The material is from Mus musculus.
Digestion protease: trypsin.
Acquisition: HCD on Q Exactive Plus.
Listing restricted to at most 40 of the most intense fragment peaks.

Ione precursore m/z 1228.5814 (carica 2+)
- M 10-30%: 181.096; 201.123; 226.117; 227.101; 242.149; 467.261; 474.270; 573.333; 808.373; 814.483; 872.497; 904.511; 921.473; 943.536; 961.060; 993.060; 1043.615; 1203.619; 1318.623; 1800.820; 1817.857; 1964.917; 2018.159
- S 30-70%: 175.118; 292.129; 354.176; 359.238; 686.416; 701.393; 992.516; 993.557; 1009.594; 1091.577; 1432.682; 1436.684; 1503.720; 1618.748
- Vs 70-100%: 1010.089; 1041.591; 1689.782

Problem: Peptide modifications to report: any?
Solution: No reportable modification.

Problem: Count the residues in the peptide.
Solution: Its length is 21 residues.

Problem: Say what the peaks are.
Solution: 175.118 = y1 +R, 359.238 = y3 +AL, 474.270 = y4 +D, 573.333 = y5 +V, 686.416 = y6 +L, 872.497 = y7 +W, 943.536 = y8 +A, 1203.619 = y10 +ME, 1432.682 = y12 +ND, 1503.720 = y13 +A, 1618.748 = y14 +D, 1689.782 = y15 +A, 1817.857 = y16 +Q, 1964.917 = y17 +F, 201.123 = b2 +SL, 1800.820 = y16-NH3, 292.129 = internal YQ

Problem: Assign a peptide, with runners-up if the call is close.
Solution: SLYQFQADANDMEAWLVDALR (prob. 99%)

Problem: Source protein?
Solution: Spectrin beta chain (Sptbn2, Q68FG2), residues 748 to 768.